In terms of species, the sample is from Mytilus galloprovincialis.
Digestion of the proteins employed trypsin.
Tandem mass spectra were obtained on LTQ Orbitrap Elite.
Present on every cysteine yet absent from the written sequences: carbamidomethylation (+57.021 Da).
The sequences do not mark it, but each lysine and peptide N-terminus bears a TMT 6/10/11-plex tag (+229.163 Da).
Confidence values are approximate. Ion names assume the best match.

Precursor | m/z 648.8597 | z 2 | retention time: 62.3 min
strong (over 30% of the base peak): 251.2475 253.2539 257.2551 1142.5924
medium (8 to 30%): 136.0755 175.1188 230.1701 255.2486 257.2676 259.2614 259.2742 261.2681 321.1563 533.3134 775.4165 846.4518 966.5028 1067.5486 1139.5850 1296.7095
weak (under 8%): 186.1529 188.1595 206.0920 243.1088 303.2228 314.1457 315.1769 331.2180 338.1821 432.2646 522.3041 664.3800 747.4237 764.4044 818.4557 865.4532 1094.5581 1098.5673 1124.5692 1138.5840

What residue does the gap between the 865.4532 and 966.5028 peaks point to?
For a gap of 101.0496, the match is threonine (T), with residue mass 101.0477.

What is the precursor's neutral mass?
Applying (m/z − 1.00728) × 2 yields 1295.705 Da.

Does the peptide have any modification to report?
No, none.

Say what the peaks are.
175.1188 is y1 +R; 338.1821 is y2 +Y; 522.3041 is y4 +AI; 764.4044 is y6 +NQ; 865.4532 is y7 +T; 966.5028 is y8 +T; 331.2180 is b1 +T; 432.2646 is b2 +T; 533.3134 is b3 +T; 775.4165 is b5 +NQ; 846.4518 is b6 +A; 321.1563 is y2-NH3; 303.2228 is a1; 747.4237 is a5; 818.4557 is a6; 1296.7095 is precursor; 314.1457 is NQA internal; 136.0755 is immonium Y; 230.1701 is tag ion

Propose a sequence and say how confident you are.
* TTTNQAIYR	99%